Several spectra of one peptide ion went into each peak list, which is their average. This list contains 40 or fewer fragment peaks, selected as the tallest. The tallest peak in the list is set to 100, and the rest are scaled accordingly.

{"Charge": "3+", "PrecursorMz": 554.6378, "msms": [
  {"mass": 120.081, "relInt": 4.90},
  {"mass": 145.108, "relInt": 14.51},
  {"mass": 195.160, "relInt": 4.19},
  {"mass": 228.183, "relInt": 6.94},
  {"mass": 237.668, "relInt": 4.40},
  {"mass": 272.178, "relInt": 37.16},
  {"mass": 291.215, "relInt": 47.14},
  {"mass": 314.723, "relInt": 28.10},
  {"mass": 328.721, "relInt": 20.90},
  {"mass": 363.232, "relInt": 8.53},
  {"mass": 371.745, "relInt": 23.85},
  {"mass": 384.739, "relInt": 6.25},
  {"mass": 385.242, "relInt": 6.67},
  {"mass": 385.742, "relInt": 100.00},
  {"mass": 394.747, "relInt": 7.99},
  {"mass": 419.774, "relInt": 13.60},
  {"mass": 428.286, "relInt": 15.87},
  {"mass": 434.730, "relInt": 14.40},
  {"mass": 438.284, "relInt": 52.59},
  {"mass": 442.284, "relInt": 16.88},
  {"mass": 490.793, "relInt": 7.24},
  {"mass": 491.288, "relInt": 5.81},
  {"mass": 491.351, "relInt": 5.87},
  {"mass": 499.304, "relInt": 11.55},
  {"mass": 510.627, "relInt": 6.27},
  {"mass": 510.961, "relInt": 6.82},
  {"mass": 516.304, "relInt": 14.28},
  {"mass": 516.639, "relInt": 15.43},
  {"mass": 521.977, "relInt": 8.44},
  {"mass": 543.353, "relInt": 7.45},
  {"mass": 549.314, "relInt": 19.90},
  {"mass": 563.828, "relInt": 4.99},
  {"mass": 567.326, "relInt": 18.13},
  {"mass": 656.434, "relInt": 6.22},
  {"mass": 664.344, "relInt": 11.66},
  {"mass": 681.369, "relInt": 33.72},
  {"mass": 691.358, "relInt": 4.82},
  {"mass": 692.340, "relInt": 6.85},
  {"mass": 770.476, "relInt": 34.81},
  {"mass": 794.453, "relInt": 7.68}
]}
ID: (itraq4)-K(itraq4)GS(ph)LNINEFK(itraq4) (confidence 99%)
Formula: C63[13C]9H121N17[15N]3O22P | Calculated mass: 1660.8915 Da | Share of listed intensity explained: 71% | Bonds covered: 6 of 9 | Organism: Mus musculus | Residues the ladder does not order: K1-G2, S3-N5
Matched peaks: immonium F 120.081, whole tag 145.108, b2²⁺ 237.668, b3-H3PO4²⁺ 272.178, y1 291.215, b4-H3PO4²⁺ 328.721, b5-H3PO4²⁺ 385.742, b5²⁺ 434.730, y2 438.284, b6-H3PO4²⁺ 442.284, b7-H3PO4²⁺ 499.304, precursor-H3PO4³⁺ 521.977, b3-H3PO4 543.353, y3-H2O 549.314, b8-H3PO4²⁺ 563.828, y3 567.326, b4-H3PO4 656.434, y4-NH3 664.344, y4 681.369, b5-H3PO4 770.476, y5 794.453

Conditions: organism=Mus musculus. Method used for fragmentation: HCD.